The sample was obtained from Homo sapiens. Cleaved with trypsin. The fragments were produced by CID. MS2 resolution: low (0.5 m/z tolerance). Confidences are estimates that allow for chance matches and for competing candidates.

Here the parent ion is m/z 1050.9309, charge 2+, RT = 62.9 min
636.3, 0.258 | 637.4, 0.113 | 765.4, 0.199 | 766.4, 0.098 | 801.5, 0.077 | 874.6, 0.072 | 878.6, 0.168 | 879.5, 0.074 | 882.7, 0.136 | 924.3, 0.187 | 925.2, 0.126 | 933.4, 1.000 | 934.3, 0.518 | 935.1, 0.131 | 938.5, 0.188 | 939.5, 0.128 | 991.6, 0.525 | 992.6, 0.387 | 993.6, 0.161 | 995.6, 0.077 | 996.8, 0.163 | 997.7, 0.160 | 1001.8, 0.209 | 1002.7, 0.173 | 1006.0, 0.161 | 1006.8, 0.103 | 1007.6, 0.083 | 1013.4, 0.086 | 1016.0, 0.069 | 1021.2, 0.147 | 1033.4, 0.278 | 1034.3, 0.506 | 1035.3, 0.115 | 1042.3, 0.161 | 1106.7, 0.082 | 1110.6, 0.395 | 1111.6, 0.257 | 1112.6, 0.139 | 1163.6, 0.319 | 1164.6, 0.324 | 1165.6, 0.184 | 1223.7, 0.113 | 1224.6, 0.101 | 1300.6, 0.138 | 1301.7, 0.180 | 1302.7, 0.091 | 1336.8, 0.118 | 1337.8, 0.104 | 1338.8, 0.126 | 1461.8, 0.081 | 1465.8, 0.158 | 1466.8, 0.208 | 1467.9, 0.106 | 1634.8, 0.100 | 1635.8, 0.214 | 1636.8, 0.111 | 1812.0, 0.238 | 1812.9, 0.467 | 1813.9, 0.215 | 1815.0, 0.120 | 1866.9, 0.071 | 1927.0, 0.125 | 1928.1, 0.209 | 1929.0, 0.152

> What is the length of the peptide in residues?
The peptide is 17 residues long.

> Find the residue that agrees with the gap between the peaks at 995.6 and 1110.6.
The step is 115.0; aspartate (D) has residue mass 115.0 and matches it.

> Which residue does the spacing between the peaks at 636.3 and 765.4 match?
Peak-to-peak difference 129.1; matches glutamate (E), residue mass 129.0.

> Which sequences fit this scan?
VHTEC(+71.04)C(+57.02)HGDLLEC(+57.02)ADDR, probability 90%

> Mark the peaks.
991.6 [y8]; 1110.6 [b9]; 992.6 [y8+i]; 1163.6 [y10]; 636.3 [y5]; 1111.6 [b9+i]; 1812.0 [b15]; 1001.8 [y16^2]; 765.4 [y6]; 938.5 [b7]; 878.6 [y7]; 1042.3 [parent-H2O^2]; 1465.8 [b12]; 1300.6 [y11]; 882.7 [y14^2]; 939.5 [b7+i]; 1336.8 [b11]; 637.4 [y5+i]; 1223.7 [b10]; 1337.8 [b11+i]; 1224.6 [b10+i]; 1634.8 [y13]; 766.4 [y6+i]; 1106.7 [y9]; 801.5 [b6]; 995.6 [b8]; 879.5 [y7+i]

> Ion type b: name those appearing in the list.
b6, b7, b8, b9, b10, b11, b12 and b15.

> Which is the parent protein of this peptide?
Albumin (ALB, P02768), residues 265 to 281.

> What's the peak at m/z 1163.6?
The ion at m/z 1163.6 is y10, corresponding to the last 10 residues (GDLLECADDR), charge 1+.